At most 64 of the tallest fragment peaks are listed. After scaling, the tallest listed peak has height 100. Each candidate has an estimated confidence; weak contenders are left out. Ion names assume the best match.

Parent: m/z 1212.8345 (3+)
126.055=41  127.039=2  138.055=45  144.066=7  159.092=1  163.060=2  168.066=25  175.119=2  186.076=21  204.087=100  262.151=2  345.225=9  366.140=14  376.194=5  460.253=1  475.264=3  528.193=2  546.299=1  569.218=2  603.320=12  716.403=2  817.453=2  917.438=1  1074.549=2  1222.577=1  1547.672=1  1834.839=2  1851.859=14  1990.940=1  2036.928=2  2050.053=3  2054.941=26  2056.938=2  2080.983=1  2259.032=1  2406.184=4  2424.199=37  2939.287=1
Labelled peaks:
175.119,y1
262.151,y2
376.194,y3
475.264,y4
546.299,y5
603.320,y6
716.403,y7
817.453,y8
1222.577,y12
138.055,HexNAc fragment
144.066,HexNAc fragment
168.066,HexNAc-2H2O
186.076,HexNAc-H2O
204.087,HexNAc
366.140,HexHexNAc
528.193,Hex2HexNAc
1851.859,Y0
2054.941,Y1
159.092,Imm-W
Leading candidate: WTNDLGSN[Glycan:HexNAc4Hex6]M[Oxidation]TIGAVNSR
Confidence: high, 90%
Modifications: an N-glycan of composition HexNAc4Hex6 on N8 and oxidation on M9
Monoisotopic mass: 3635.4925 Da
Share of listed intensity explained: 71%
Protein: Avidin (AVD, P02701)
Precursor neutral mass: 3635.482 Da

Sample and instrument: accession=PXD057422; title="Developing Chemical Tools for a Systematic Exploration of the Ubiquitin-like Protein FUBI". Source organism: Homo sapiens. Digestion protease: trypsin. Instrument for these spectra: Orbitrap Exploris 480. Fragment peaks have been charge-reduced to 1+ wherever their charge could be determined.